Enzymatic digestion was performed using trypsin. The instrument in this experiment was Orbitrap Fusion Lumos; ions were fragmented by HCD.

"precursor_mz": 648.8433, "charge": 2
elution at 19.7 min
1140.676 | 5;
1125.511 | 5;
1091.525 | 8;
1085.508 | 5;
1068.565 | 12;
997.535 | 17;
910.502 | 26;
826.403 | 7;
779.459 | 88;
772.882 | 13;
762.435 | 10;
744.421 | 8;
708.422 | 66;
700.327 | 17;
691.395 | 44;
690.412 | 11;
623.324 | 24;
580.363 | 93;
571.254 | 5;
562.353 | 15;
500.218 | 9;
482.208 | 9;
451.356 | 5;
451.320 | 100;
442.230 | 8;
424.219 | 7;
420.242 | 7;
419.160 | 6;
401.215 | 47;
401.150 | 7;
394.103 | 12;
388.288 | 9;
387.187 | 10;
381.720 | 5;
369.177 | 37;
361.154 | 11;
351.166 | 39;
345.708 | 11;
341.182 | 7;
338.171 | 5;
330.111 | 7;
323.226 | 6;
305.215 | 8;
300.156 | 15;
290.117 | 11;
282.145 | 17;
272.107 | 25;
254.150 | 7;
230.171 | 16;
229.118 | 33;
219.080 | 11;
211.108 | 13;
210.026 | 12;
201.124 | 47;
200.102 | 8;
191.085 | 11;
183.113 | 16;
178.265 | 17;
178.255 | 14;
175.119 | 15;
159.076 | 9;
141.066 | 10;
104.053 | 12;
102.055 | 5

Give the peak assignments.
m/z 451.320: y1 +K[+304.2071]
m/z 580.363: y2 +E
m/z 708.422: y3 +Q
m/z 779.459: y4 +A
m/z 910.502: y5 +M
m/z 997.535: y6 +S
m/z 1068.565: y7 +A
m/z 229.118: b2 +EV
m/z 300.156: b3 +A
m/z 387.187: b4 +S
m/z 562.353: y2-H2O
m/z 690.412: y3-H2O
m/z 691.395: y3-NH3
m/z 762.435: y4-NH3
m/z 381.720: y4-NH3^2
m/z 211.108: b2-H2O
m/z 282.145: b3-H2O
m/z 369.177: b4-H2O
m/z 500.218: b5-H2O
m/z 571.254: b6-H2O
m/z 102.055: a1
m/z 201.124: a2
m/z 141.066: internal-AS-H2O
m/z 159.076: internal-AS
m/z 191.085: internal-SM-CO
m/z 200.102: internal-AQ
m/z 219.080: internal-SM
m/z 272.107: internal-ASM-H2O
m/z 290.117: internal-ASM
m/z 361.154: internal-ASMA
m/z 104.053: immonium M
m/z 305.215: intact tag

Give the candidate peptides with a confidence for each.
EVASMAQEK[+304.2071] (0.99)

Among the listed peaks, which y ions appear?
y1, y2, y3, y4, y5, y6 and y7.

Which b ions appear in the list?
b2, b3 and b4.